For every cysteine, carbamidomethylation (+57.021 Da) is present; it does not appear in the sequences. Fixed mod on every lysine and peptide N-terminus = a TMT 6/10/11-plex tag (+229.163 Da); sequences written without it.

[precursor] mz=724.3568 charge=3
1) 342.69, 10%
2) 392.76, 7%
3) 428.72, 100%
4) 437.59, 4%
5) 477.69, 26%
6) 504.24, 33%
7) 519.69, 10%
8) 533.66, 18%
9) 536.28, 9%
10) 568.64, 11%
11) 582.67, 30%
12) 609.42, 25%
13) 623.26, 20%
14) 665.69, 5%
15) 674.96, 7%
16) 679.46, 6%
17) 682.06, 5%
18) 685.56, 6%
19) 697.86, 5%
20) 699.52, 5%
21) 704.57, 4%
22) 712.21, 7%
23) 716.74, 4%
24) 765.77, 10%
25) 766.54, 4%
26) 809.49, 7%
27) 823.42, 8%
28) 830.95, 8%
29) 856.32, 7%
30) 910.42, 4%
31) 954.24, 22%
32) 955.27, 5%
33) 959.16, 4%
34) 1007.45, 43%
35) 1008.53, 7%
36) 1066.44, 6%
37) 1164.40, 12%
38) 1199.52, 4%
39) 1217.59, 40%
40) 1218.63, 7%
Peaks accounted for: b6-H3PO4(2+) at 428.72; y7 at 1007.45; y9 at 1217.59; y7(2+) at 504.24; b8(2+) at 582.67; b6(2+) or b7-H3PO4(2+) at 477.69; y9(2+) at 609.42; b6 at 954.24; y3 at 623.26; b8-H3PO4(2+) at 533.66; b8 at 1164.40; b12-H2O(2+) at 765.77; b4-H3PO4(2+) at 342.69; y2 at 536.28; y5 at 823.42; y13(2+) at 830.95; y7 iso1 at 1008.53; b10(2+) at 674.96; y9 iso1 at 1218.63; b13-H2O(2+) at 809.49; b6-H3PO4 at 856.32; b8-H3PO4 at 1066.44; b10-H2O(2+) at 665.69; b6 iso1 at 955.27; y6 at 910.42
Top candidate: NS(ph)RDGDPLPSSLSCK
Reliability: confident
Formula: C81[13C]8H150N23[15N]2O33PS; Precursor mass error: -0.4 ppm; Intensity explained: 85%; Observed mass: 2170.049 Da; Residues whose order the peaks leave open: N1-S2, R3-D6, P7-L8, S11-L12, C14-K15

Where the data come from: organism=Homo sapiens. Instrument of acquisition: Orbitrap Fusion. Low-resolution MS/MS; allow 0.5 m/z on fragment masses.